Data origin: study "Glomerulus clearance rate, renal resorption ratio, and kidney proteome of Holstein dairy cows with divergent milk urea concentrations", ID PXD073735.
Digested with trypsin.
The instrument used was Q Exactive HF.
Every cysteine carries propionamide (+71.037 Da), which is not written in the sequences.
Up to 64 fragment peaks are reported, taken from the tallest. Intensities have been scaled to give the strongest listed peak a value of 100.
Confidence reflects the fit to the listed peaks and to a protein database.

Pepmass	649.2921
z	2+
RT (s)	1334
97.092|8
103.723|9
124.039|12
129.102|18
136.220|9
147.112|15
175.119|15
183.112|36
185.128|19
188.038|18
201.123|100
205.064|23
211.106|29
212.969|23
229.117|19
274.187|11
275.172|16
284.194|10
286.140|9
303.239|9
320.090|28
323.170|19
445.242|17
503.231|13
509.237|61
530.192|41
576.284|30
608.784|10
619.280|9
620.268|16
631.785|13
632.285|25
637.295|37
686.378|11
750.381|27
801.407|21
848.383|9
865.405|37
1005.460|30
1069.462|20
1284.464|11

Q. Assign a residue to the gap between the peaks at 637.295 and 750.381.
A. The separation is 113.086, consistent with leucine or isoleucine (L/I) at residue mass 113.084.

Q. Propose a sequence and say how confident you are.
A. EVGM[+15.9949]DLQSM[+15.9949]GAK, 99%

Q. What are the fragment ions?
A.
ion	m/z
y1-H2O	129.10
y1	147.11
a2	201.12
int GM[+15.9949]	205.06
b2-H2O	211.11
b2	229.12
y3	275.17
b3	286.14
int GM[+15.9949]D	320.09
y5-CH4SO	445.24
y5	509.24
b5-H2O	530.19
y6-H2O	619.28
y6-NH3	620.27
y6	637.30
y7-CH4SO	686.38
y7	750.38
y8-CH4SO	801.41
y8-NH3	848.38
y8	865.41
y10-CH4SO	1005.46
y10	1069.46

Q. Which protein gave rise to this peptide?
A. Hydroxyacid-oxoacid transhydrogenase, mitochondrial (ADHFE1, A6QP15), residues 62 to 73.

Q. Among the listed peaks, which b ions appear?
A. b2 and b3.